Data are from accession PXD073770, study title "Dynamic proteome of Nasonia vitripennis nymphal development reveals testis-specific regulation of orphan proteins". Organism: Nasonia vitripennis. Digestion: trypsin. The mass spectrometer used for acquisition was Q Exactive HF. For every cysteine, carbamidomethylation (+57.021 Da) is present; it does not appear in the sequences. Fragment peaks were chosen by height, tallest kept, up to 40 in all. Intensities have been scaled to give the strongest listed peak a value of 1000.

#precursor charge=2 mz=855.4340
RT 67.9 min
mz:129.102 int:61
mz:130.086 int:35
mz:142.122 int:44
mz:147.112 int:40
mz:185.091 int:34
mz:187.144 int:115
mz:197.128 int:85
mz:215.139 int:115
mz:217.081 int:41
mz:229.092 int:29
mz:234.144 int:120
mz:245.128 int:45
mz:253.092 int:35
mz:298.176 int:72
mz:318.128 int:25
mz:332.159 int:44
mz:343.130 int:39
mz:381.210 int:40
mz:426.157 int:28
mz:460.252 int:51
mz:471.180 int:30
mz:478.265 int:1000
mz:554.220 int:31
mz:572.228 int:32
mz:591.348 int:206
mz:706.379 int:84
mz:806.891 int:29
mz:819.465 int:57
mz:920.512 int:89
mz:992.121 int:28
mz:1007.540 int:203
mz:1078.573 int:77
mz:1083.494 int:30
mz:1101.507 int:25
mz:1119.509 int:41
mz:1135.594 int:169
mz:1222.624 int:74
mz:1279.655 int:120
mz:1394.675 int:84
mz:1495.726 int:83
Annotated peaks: y4 (478.265); y5 (591.348); y9 (1007.540); y11 (1135.594); y13 (1279.655); y2 (234.144); b2 (215.139); a2 (187.144); y8 (920.512); b2-H2O (197.128); y6 (706.379); y14 (1394.675); y15 (1495.726); y10 (1078.573); y12 (1222.624); b3-H2O (298.176); y1-H2O (129.102); y7 (819.465); y4-H2O (460.252); PF internal (245.128); PFS internal (332.159); TD internal (217.081); b12 (1119.509); y3 (381.210); y1 (147.112); y1-NH3 (130.086); b12-H2O (1101.507); TTD internal (318.128)
Shortlist:
  ITTDGSGASTLDIPFSK | very strong, 99%
Calculated monoisotopic mass: 1708.8519 Da
Precursor error: +0.9 ppm
Matched intensity: 89%
Backbone bonds with an ion: 15 of 16